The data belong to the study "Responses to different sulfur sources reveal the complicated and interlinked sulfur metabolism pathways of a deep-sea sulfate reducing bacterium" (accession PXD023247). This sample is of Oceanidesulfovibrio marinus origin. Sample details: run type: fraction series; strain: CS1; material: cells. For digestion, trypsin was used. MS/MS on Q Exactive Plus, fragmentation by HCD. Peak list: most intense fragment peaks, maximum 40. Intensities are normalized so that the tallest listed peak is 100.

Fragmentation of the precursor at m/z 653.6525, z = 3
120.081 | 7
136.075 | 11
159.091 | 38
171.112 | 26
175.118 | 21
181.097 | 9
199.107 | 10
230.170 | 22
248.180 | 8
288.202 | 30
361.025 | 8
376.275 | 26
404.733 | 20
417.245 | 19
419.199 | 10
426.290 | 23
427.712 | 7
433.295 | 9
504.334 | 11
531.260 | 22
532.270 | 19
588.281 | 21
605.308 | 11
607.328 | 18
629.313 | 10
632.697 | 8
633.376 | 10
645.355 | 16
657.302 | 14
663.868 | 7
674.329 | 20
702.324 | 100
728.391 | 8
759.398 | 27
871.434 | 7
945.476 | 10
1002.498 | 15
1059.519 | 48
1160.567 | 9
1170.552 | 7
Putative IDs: {"(+229.16)-DADGNPTGGWNLDELR": "99%"}
Modifications: a TMT 6/10/11-plex tag on the N-terminus
Formula: C80[13C]4H128N23[15N]O30
Monoisotopic mass: 1957.9333 Da
Mass error: +1.2 ppm
Explained intensity: 68%
Bond coverage: 13 of 15
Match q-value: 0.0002
Measured neutral mass: 1957.936 Da
Order not fixed by the main ion series: D1-D3
Ions assigned:
702.324 b(5)
1059.519 y(9)
159.091 immonium W
288.202 y(2)
759.398 y(6)
171.112 internal-PT-CO
230.170 tag ion
531.260 b(3)
588.281 b(4)
175.118 y(1)
674.329 a(5)
417.245 y(3)
532.270 y(4)
645.355 y(5)
1002.498 y(8)
629.313 y(11)++
945.476 y(7)
199.107 internal-PT
1160.567 y(10)
181.097 internal-PT-H2O